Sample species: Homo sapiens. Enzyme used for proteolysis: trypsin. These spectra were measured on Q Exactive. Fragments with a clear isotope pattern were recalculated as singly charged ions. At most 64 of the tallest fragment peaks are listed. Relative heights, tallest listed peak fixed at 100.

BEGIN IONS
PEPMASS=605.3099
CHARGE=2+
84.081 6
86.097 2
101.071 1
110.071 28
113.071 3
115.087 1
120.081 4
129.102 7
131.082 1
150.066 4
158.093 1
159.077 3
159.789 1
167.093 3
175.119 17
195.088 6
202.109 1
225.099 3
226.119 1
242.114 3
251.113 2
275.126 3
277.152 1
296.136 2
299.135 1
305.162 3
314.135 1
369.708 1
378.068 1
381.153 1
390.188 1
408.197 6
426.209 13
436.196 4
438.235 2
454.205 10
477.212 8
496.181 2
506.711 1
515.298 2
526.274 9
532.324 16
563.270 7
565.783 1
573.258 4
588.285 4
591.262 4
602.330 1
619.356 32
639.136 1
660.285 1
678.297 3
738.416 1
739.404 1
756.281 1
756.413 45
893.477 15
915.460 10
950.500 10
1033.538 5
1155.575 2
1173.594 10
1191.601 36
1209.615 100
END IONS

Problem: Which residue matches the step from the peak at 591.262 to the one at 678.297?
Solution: Here the gap is 87.035, a match for serine (S) with its residue mass of 87.032.

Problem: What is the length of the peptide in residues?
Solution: 11 amino acid residues.

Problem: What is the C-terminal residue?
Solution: Arginine, symbol R.

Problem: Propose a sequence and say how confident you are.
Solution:
* GTTGHHSPLFR, probability 0.99

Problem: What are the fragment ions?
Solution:
y1: 175.119
y4: 532.324
y5: 619.356
y6: 756.413
y7: 893.477
y8: 950.500
y9++: 526.274
b2: 159.077
b5: 454.205
b6: 591.262
b6++: 296.136
b7: 678.297
y1-NH3: 158.093
y2-NH3: 305.162
y4-NH3: 515.298
y5-NH3: 602.330
y6-H2O++: 369.708
y7-H2O++: 438.235
y9-H2O: 1033.538
b3-H2O: 242.114
b4-H2O: 299.135
b5-H2O: 436.196
b6-H2O: 573.258
b7-H2O: 660.285
a2: 131.082
a5: 426.209
a6: 563.270
precursor: 1209.615
internal GH-CO: 167.093
internal GH: 195.088
internal HS: 225.099
internal HH: 275.126
Imm-L/I: 86.097
Imm-H: 110.071
Imm-F: 120.081

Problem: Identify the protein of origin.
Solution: Chitinase-3-like protein 1 (CHI3L1, P36222), residues 214 to 224.

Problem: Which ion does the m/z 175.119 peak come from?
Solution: For m/z 175.119, the assignment is y1: the last residue (R), charge 1+.

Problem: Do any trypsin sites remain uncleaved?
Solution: No missed cleavages.